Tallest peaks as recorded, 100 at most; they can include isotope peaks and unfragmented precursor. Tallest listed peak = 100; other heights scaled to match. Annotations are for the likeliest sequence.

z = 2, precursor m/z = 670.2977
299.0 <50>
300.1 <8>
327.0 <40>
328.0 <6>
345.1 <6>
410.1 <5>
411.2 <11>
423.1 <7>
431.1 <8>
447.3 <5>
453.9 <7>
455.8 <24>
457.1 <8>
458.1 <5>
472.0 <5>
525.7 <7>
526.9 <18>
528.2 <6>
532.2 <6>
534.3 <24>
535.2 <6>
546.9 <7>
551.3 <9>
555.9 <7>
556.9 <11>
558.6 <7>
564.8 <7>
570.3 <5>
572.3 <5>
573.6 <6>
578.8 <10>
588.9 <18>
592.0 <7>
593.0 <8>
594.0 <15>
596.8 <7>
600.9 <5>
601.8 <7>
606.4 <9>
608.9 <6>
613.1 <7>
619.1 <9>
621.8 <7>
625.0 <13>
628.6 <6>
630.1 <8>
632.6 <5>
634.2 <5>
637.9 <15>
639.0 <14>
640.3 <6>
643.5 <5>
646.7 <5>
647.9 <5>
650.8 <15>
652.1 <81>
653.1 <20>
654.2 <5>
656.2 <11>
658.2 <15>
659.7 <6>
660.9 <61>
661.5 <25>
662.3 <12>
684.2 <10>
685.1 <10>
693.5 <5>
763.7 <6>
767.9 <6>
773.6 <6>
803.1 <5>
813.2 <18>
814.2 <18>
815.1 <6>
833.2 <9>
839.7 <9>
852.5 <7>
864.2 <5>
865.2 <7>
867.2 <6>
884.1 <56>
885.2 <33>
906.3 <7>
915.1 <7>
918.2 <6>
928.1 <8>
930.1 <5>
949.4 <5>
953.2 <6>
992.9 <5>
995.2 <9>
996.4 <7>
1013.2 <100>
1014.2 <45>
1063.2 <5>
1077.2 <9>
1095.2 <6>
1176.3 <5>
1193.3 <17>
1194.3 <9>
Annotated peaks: y3 423.1; y5 684.2; y6 813.2; y7 884.1; y8 1013.2; b2 327.0; b3 455.8; b4 526.9; b5 656.2; b9 1193.3; y7-NH3 867.2; y8-H2O 995.2; b5-H2O 637.9; b8-NH3 1063.2; a2 299.0; p-H2O++ 660.9; y7 isotope 885.2; y8-H2O isotope 996.4; y8 isotope 1014.2; b9 isotope 1194.3
Best match: YYEAENM[+15.9949]YLK, 99%
Theoretical neutral mass: 1338.5802 Da
Mass error: +0.5 ppm
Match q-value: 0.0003
Precursor neutral mass: 1338.581 Da

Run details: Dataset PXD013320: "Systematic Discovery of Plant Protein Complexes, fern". Biological source: Ceratopteris richardii. The sample was digested using trypsin. Tandem mass spectra were obtained on Orbitrap Fusion. Fragment tolerance: 0.5 m/z.